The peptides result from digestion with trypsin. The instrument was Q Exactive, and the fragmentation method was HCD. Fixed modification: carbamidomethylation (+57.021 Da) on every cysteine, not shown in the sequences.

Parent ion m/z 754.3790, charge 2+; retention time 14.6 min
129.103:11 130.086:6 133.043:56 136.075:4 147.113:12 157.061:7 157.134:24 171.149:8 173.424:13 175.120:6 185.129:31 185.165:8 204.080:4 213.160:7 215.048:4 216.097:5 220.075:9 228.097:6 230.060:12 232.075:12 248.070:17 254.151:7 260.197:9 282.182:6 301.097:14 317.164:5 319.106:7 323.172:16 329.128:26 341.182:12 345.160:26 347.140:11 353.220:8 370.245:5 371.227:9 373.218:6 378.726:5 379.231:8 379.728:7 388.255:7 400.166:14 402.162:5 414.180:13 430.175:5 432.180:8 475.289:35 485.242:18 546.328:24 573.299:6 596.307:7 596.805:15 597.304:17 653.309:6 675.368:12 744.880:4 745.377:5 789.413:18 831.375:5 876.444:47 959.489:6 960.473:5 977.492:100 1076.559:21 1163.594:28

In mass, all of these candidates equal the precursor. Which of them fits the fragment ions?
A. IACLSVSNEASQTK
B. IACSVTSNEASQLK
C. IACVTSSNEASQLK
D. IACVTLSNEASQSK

The answer is B. b and y ions that find a matching peak: 4 for A, 13 for B, 11 for C and 5 for D.

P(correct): 0.99
Peaks accounted for:
977.49: y9
133.04: imm(C(cam))
876.44: y8
475.29: y4
185.13: b2
1163.59: y11
345.16: b3
329.13: int. CSV-H2O
546.33: y5
157.13: a2
1076.56: y10
789.41: y7
248.07: int. CS
301.10: int. ACS-H2O
414.18: b4-H2O
675.37: y6
232.08: int. AC
230.06: int. CS-H2O
147.11: y1
347.14: int. CSV
129.10: y1-H2O
260.20: y2
220.08: int. CS-CO
371.23: y3-NH3
388.26: y3
319.11: int. ACS
573.30: y11-H2O++
653.31: y12-H2O++
959.49: y9-H2O
130.09: y1-NH3
402.16: int. SNEA
745.38: parent-H2O++
370.25: y3-H2O
960.47: y9-NH3
317.16: a3
216.10: int. SQ
204.08: int. AC-CO